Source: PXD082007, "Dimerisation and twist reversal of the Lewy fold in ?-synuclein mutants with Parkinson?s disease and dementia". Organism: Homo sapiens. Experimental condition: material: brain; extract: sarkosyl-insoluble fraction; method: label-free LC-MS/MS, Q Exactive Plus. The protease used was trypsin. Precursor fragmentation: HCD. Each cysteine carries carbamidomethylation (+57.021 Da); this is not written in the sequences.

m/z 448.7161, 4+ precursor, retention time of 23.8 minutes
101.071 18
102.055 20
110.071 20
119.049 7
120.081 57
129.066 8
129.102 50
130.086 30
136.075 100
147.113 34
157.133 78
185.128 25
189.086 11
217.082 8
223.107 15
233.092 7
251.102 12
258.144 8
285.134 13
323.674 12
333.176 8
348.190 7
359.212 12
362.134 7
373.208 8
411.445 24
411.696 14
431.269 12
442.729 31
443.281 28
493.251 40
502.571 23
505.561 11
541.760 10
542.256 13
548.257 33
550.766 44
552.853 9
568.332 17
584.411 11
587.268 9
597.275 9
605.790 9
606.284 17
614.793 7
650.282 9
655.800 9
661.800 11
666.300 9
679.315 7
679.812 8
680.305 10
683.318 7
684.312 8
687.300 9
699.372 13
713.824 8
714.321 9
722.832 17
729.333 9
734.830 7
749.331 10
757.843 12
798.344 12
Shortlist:
* AIYSEQDTGQMHRQK 99%
Modified residues: none
Molecular formula: C74H118N24O26S
Calculated monoisotopic mass: 1790.8370 Da
Error: -0.9 ppm
Intensity explained: 62%
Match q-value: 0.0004
Protein: Pyruvate carboxylase, mitochondrial (PC, P11498)
What each peak is: {"101.071": "Q immonium", "102.055": "E immonium", "110.071": "H immonium", "129.102": "y(1)-H2O", "130.086": "y(1)-NH3", "136.075": "Y immonium", "147.113": "y(1)", "157.133": "a(2)", "185.128": "b(2)", "189.086": "internal SE-CO", "217.082": "internal SE", "223.107": "internal YS-CO", "233.092": "internal YS-H2O", "251.102": "internal YS", "258.144": "y(2)-NH3", "348.190": "b(3)", "431.269": "y(3)", "442.729": "y(7) 2+", "493.251": "y(8) 2+", "541.760": "y(9)-H2O 2+", "542.256": "y(9)-NH3 2+", "550.766": "y(9) 2+", "568.332": "y(4)", "605.790": "y(10)-H2O 2+", "606.284": "y(10)-NH3 2+", "614.793": "y(10) 2+", "679.315": "y(11) 2+", "679.812": "y(11) 2+ M+1", "699.372": "y(5)", "713.824": "y(12)-H2O 2+", "714.321": "y(12)-NH3 2+", "722.832": "y(12) 2+"}